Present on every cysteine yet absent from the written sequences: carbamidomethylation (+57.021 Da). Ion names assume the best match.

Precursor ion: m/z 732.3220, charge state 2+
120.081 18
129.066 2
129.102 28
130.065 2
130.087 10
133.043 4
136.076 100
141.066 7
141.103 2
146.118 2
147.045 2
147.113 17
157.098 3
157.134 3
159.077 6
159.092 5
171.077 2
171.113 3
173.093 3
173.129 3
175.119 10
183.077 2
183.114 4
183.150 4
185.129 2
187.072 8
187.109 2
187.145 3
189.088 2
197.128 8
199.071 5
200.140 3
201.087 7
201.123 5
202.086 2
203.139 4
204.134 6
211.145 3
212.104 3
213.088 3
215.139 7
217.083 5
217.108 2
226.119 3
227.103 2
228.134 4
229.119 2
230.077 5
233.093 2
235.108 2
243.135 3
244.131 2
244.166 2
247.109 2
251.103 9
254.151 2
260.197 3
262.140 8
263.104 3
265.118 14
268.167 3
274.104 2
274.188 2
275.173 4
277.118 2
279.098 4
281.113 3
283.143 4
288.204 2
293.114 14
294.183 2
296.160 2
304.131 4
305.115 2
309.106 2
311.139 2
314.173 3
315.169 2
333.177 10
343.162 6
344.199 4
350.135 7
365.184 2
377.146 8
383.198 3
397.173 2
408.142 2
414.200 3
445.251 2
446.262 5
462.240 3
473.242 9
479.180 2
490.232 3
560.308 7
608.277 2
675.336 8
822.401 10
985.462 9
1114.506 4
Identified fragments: y1+ at 147.11 | y2+ at 262.14 | y3+ at 333.18 | y4+ at 446.26 | y5+ at 560.31 | y6+ at 675.34 | y7+ at 822.40 | y8+ at 985.46 | y9+ at 1114.51 | b2+ at 187.07 | b3+ at 350.14 | b4+ at 479.18 | y1-H2O+ at 129.10 | y1-NH3+ at 130.09 | y2-H2O+ at 244.13 | y3-H2O+ at 315.17 | a2+ at 159.08 | LA-CO internal at 157.13 | LA internal at 185.13 | NL-CO internal at 200.14 | NL internal at 228.13 | DN internal at 230.08 | FD-CO internal at 235.11 | DY-CO internal at 251.10 | FD internal at 263.10 | YE-CO internal at 265.12 | DY internal at 279.10 | YF-CO internal at 283.14 | YE internal at 293.11 | YF internal at 311.14 | DNL internal at 343.16 | FDN internal at 377.15 | DYE internal at 408.14 | DNLA internal at 414.20 | FDNL internal at 490.23 | immonium F at 120.08 | immonium Y at 136.08
Sequence: ADYEYFDNLADK
Estimated confidence: 0.99
Close rivals: nothing close
PTMs: none; Molecular formula: C66H90N14O24; Intensity explained: 63%; Bonds covered: 10 of 11; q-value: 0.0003; Source protein: Asparaginase (TDE_0198, Q73R93); Measured neutral mass: 1462.629 Da

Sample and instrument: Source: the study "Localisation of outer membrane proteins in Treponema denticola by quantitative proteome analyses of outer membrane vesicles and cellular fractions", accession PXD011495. The biological source of the sample is Treponema denticola ATCC 35405. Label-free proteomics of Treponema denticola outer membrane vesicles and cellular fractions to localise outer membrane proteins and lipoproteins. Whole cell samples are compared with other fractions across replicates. The sample: strain: ATCC 35405. Protease used: trypsin. Instrument and fragmentation method: Q Exactive, HCD.